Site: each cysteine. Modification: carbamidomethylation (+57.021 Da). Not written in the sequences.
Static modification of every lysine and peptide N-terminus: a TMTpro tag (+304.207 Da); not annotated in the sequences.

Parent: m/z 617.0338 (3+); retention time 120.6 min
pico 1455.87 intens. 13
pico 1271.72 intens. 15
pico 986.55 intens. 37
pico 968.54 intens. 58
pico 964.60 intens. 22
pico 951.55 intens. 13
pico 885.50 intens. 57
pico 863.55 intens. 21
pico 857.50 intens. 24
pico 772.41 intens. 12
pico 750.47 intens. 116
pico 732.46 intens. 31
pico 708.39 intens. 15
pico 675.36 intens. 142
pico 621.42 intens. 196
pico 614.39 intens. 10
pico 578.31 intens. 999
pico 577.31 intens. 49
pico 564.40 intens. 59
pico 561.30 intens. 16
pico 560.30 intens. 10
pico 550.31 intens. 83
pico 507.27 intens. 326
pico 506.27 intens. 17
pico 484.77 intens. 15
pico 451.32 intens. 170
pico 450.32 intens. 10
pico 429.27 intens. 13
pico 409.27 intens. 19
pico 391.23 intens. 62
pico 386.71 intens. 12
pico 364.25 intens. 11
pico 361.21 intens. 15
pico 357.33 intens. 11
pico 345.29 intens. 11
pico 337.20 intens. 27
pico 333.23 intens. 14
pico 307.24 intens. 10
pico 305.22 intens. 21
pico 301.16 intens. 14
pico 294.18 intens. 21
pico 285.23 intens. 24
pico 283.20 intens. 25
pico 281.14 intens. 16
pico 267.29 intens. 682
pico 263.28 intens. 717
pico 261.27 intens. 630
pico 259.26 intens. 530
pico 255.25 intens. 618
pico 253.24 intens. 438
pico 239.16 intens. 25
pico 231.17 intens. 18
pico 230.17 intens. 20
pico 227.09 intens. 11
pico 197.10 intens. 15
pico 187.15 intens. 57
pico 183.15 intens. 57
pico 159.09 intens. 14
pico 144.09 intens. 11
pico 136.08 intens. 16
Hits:
- SDAPPLTLEGIK (99%)
PTMs: only the fixed ones; Monoisotopic mass: 1848.0854 Da; Intensity explained: 36%; Organism: Cricetulus griseus; Neutral mass: 1848.080 Da; Order not shown by the fragments: S1-D2
Peak identities:
  451.32 y(1)
  564.40 y(2)
  621.42 y(3)
  750.47 y(4)
  863.55 y(5)
  964.60 y(6)
  507.27 b(2)
  578.31 b(3)
  675.36 b(4)
  772.41 b(5)
  885.50 b(6)
  986.55 b(7)
  732.46 y(4)-H2O
  560.30 b(3)-H2O
  968.54 b(7)-H2O
  364.25 a(1)
  550.31 a(3)
  857.50 a(6)
  305.22 intact tag

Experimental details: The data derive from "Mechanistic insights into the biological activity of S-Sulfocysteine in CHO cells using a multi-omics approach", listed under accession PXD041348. The analysed material came from Cricetulus griseus. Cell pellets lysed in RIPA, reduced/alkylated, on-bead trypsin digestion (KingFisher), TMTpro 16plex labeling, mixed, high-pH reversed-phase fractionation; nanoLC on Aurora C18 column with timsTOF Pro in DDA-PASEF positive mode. Protease used: trypsin. The experiment used timsTOF Pro as its mass spectrometer.